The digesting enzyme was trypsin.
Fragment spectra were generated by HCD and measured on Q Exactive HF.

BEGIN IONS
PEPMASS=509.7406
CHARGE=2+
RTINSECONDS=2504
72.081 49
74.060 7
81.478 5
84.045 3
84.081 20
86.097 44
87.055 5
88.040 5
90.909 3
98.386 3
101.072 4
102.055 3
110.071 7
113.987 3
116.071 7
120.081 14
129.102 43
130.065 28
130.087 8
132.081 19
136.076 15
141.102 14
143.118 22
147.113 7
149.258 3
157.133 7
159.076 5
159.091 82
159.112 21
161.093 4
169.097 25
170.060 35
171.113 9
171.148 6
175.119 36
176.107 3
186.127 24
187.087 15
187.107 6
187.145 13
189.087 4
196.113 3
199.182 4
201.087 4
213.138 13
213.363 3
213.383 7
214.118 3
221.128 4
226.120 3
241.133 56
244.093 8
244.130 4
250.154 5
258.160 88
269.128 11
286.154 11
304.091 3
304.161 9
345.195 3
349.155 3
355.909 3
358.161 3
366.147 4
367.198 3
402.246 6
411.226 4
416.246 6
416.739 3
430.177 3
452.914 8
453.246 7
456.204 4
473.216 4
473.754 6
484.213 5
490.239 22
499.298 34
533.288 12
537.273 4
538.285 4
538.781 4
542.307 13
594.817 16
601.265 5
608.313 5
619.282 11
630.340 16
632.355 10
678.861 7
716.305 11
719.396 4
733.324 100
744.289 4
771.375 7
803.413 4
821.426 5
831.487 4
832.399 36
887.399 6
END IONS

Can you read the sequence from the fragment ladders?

The precursor sits at m/z 509.7406 with charge 2+, so the neutral mass is 1017.467 Da.

y fragments, read from the C-terminus, starting with one water and one proton (19.018):
y1 175.119: +156.101 = R
y2 304.161: +129.042 = E
y3 490.239: +186.078 = W
y4 619.282: +129.043 = E
y5 733.324: +114.042 = N
y6 832.399: +99.075 = V
Subtracting the last y ion from MH+: 186.07 = W

WVNEWER is the matched peptide, and its calculated mass is 1017.467 Da.

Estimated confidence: near certain
Matched peaks: 175.119 -> y1, 304.161 -> y2, 490.239 -> y3, 619.282 -> y4, 733.324 -> y5, 832.399 -> y6, 286.154 -> b2, 473.216 -> y3-NH3, 601.265 -> y4-H2O, 716.305 -> y5-NH3, 358.161 -> y5-H2O++, 258.160 -> a2, 72.081 -> imm V, 84.045 -> imm E-H2O, 87.055 -> imm N, 102.055 -> imm E, 159.091 -> imm W